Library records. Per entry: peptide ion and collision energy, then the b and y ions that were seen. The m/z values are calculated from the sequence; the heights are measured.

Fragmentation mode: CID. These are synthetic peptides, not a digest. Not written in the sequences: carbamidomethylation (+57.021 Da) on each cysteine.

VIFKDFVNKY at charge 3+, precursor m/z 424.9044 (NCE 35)
182.081	1	y1
213.160	7	b2
523.287	1	y4
530.777	100	y8^2
587.319	7	y9^2

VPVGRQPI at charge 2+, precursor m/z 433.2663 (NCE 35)
132.102	2	y1
197.128	8	b2
229.155	5	y2
255.163	1	b5^2
285.672	2	y5^2
296.197	3	b3
335.206	8	y6^2
353.218	3	b4
367.719	16	b7^2
383.732	100	y7^2
509.319	3	b5
513.314	1	y4
570.336	19	y5
637.378	6	b6
669.404	21	y6
734.431	2	b7
766.457	6	y7

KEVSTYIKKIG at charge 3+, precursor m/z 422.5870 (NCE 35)
189.123	5	y2
279.702	14	y5^2
317.218	10	y3
357.213	5	b3
361.234	14	y6^2
411.758	52	y7^2
445.313	33	y4
455.274	14	y8^2
504.808	52	y9^2
539.319	10	b9^2
545.293	10	b5
558.397	24	y5
569.329	100	y10^2
708.356	10	b6
721.461	5	y6

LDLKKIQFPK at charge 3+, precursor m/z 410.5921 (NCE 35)
147.113	3	y1
229.118	26	b2
244.166	4	y2
316.692	3	y5^2
342.202	4	b3
356.242	3	b6^2
380.739	7	y6^2
391.234	8	y3
444.787	22	y7^2
493.805	7	b8^2
501.329	100	y8^2
519.293	6	y4
542.332	6	b9^2
558.842	60	y9^2
598.392	3	b5
632.377	5	y5
760.472	11	y6

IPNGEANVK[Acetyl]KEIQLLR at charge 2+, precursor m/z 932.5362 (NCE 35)
288.203	2	y2
382.208	1	b4
401.287	4	y3
483.256	2	b9^2
511.251	5	b5
529.346	9	y4
582.288	3	b6
584.874	2	y9^2
641.896	2	y10^2
642.430	17	y5
668.367	2	b12^2
677.414	10	y11^2
696.331	4	b7
732.396	1	b13^2
741.936	3	y12^2
770.446	26	y13^2
771.472	26	y6
795.400	5	b8
827.468	27	y14^2
845.480	2	b15^2
875.994	100	y15^2
899.567	28	y7
965.505	5	b9
1069.673	32	y8
1093.600	5	b10
1168.741	12	y9
1222.643	6	b11
1282.784	14	y10
1335.727	5	b12
1353.821	16	y11
1463.785	3	b13
1482.864	1	y12
1539.885	4	y13
1576.869	2	b14
1653.928	6	y14
1689.953	3	b15

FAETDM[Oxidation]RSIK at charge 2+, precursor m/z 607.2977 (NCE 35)
219.113	30	b2
348.155	20	b3
433.724	30	y7^2
449.203	10	b4
477.703	10	b8^2
498.245	50	y8^2
503.330	10	y4
534.245	50	b9^2
564.230	50	b5
650.365	100	y5
765.392	20	y6
866.440	40	y7
867.367	30	b7
954.399	20	b8
995.483	30	y8
1067.483	90	b9

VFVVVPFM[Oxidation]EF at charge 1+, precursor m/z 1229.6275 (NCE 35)
442.164	3	y3
445.281	2	b4
544.349	3	b5
589.233	1	y4
641.402	1	b6
686.285	100	y5
785.354	15	y6
788.471	1	b7
884.422	5	y7
935.506	7	b8
983.491	2	y8
1064.548	36	b9

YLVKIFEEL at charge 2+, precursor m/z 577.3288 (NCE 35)
261.145	5	y2
277.155	14	b2
376.223	8	b3
390.187	4	y3
439.255	2	y7^2
447.260	7	b7^2
495.797	7	y8^2
504.318	8	b4
511.781	100	b8^2
537.255	15	y4
617.402	8	b5
650.340	4	y5
764.471	10	b6
778.435	13	y6
877.503	29	y7
893.513	19	b7
1022.556	15	b8

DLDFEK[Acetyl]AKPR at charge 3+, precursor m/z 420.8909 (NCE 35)
229.118	14	b2
321.208	1	y5^2
344.145	4	b3
385.730	5	y6^2
459.264	27	y7^2
516.777	100	y8^2

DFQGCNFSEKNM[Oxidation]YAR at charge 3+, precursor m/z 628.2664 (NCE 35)
263.103	6	b2
391.161	4	b3
399.700	2	y6^2
409.219	1	y3
448.183	2	b4
507.737	5	y8^2
556.255	2	y4
581.271	3	y9^2
607.251	17	b10^2
608.213	6	b5
638.293	5	y10^2
670.298	4	y5
718.308	10	y11^2
737.790	3	b12^2
746.819	100	y12^2
810.848	48	y13^2
854.840	2	b14^2

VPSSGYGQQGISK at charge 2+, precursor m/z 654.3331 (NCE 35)
197.128	1	b2
234.145	5	y2
284.160	2	b3
347.229	1	y3
371.193	1	b4
404.250	5	y4
532.309	3	y5
556.273	3	y11^2
591.277	4	b6
604.799	100	y12^2
717.389	18	y7
776.357	2	b8
880.452	8	y8
904.416	2	b9
937.474	10	y9
961.437	2	b10
1024.506	8	y10
1074.521	7	b11
1111.538	17	y11
1161.553	2	b12
1208.591	1	y12

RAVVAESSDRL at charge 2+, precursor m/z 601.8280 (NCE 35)
228.146	4	b2
288.203	43	y2
289.151	4	y5^2
357.201	13	b7^2
426.282	13	b4
438.725	4	y8^2
488.259	4	y9^2
497.319	17	b5
523.777	13	y10^2
536.281	78	b10^2
577.294	35	y5
626.362	52	b6
713.394	4	b7
777.374	9	y7
800.426	4	b8
876.442	9	y8
915.453	100	b9
975.511	9	y9
1046.548	22	y10

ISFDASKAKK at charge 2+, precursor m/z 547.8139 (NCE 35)
201.123	14	b2
275.208	3	y2
316.708	4	y6^2
346.245	8	y3
374.222	4	y7^2
447.756	96	y8^2
463.219	16	b4
474.340	11	y4
491.272	100	y9^2
534.256	4	b5
561.372	12	y5
621.288	2	b6
632.409	34	y6
747.436	30	y7
749.383	10	b7
820.420	17	b8
894.504	39	y8
948.515	46	b9
981.536	12	y9

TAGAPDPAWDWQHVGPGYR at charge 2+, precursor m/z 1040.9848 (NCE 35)
492.257	5	y4
513.230	3	b6
549.278	24	y5
550.275	6	y9^2
648.346	9	y6
681.320	2	b8
700.828	3	y11^2
785.405	100	y7
795.360	1	b15^2
867.400	2	b9
890.913	35	y15^2
913.464	5	y8
926.432	6	y16^2
954.942	20	y17^2
982.427	6	b10
990.461	2	y18^2
1099.543	19	y9
1214.570	12	y10
1296.564	2	b12
1400.649	7	y11
1433.623	5	b13
1471.687	1	y12
1532.692	14	b14
1568.739	23	y13
1589.713	3	b15
1780.819	3	y15
1906.851	1	b18